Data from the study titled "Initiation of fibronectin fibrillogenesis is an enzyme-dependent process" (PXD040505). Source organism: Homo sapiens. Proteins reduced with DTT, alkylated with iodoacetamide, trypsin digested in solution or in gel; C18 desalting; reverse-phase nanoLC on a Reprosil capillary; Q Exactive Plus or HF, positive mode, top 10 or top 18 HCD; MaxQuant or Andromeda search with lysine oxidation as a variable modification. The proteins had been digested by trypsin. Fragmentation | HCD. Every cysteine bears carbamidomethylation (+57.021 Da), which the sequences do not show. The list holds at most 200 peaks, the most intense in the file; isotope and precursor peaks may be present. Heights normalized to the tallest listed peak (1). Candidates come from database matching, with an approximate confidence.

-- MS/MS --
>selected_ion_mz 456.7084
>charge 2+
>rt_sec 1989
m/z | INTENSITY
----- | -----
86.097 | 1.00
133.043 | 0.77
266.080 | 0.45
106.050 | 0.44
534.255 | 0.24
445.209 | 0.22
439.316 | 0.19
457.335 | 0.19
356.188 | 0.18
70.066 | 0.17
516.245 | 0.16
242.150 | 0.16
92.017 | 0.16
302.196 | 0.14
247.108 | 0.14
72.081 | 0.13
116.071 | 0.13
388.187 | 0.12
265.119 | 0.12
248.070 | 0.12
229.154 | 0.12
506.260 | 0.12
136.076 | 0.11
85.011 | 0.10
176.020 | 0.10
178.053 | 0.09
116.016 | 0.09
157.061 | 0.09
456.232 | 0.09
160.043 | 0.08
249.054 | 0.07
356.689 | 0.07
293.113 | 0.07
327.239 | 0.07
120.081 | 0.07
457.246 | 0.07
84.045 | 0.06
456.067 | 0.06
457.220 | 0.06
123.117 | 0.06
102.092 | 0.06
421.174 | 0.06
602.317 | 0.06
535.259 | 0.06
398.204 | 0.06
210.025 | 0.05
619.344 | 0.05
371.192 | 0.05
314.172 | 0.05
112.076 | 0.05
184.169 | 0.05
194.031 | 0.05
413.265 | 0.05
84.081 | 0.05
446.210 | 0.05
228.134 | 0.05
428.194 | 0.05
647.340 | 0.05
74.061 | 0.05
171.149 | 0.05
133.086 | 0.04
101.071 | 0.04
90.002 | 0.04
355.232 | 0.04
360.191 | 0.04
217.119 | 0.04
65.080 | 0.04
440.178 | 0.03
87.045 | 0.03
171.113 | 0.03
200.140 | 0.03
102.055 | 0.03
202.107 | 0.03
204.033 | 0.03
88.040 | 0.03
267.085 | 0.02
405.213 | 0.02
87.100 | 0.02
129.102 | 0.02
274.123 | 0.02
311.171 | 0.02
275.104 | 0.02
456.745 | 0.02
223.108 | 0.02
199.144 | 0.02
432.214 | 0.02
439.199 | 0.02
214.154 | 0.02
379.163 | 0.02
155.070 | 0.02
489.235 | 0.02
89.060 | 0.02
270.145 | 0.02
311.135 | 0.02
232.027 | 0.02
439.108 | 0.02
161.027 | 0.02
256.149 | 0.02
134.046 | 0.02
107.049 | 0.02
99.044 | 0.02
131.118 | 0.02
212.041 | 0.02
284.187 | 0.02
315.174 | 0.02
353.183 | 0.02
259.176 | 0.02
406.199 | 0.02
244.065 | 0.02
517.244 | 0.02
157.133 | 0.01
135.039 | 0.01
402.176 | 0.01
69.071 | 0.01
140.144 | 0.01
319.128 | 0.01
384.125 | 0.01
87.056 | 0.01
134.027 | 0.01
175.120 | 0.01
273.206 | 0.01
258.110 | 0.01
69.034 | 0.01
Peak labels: 106.05 [y(1)] | 266.08 [y(2)] | 379.16 [y(3)] | 293.11 [b(2)] | 406.20 [b(3)] | 534.26 [b(5)] | 647.34 [b(6)] | 88.04 [y(1)-H2O] | 248.07 [y(2)-H2O] | 275.10 [b(2)-H2O] | 388.19 [b(3)-H2O] | 445.21 [b(4)-H2O] | 516.25 [b(5)-H2O] | 102.06 [a(1)] | 265.12 [a(2)] | 506.26 [a(5)] | 619.34 [a(6)] | 242.15 [LGA internal] | 355.23 [LGAI internal] | 405.21 [YLGA internal] | 84.05 [imm(E-H2O)] | 86.10 [imm(L/I)] | 133.04 [imm(C(cam))] | 136.08 [imm(Y)] | 87.10 [imm(L/I) 13C] | 134.05 [imm(C(cam)) 13C] | 267.09 [y(2) 13C] | 446.21 [b(4)-H2O 13C] | 517.24 [b(5)-H2O 13C] | 535.26 [b(5) 13C]
Proposed sequence: EYLGAICS [95%]
PTMs: only the fixed ones | Molecular formula: C39H61N9O14S | Precursor mass error: -4.0 ppm | Protein match: Fibronectin (FN1, P02751) | Protein's organism: Homo sapiens | Peptide ends: one end was not made by the enzyme